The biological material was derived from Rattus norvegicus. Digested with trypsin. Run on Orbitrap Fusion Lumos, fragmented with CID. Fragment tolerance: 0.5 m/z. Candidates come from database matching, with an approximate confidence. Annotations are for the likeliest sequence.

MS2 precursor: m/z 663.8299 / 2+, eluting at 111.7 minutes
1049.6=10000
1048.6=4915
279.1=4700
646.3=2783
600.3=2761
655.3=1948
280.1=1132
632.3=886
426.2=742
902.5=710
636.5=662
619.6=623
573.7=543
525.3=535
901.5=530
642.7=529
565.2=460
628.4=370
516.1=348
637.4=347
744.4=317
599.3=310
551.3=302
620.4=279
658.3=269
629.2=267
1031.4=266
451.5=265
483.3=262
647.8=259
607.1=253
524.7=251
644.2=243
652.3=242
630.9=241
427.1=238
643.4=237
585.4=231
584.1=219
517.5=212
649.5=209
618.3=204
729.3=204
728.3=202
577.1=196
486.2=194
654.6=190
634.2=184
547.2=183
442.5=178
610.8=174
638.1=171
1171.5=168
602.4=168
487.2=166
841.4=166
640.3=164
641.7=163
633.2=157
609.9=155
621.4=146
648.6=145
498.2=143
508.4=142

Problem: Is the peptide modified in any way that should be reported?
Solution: Yes - a TMT 6/10/11-plex tag on the N-terminus and oxidation on M8.

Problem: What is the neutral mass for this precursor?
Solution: Computed: 1325.645 Da. Method: (m/z − 1.00728) × 2.

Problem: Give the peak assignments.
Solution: b8 at 1048.6, y2 at 279.1, y3 at 426.2, b7 at 901.5, a4 at 628.4, b3 at 599.3, b8-17 at 1031.4, y3 13C at 427.1, y7 at 728.3

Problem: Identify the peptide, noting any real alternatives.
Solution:
- [TMT6plex]-QQIGSSAM[Oxidation]PY (prob. 98%)

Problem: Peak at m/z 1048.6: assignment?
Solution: Peak m/z 1048.6 -> b8: the first 8 residues (QQIGSSAM), charge 1+.

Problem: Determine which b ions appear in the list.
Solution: b3, b7 and b8.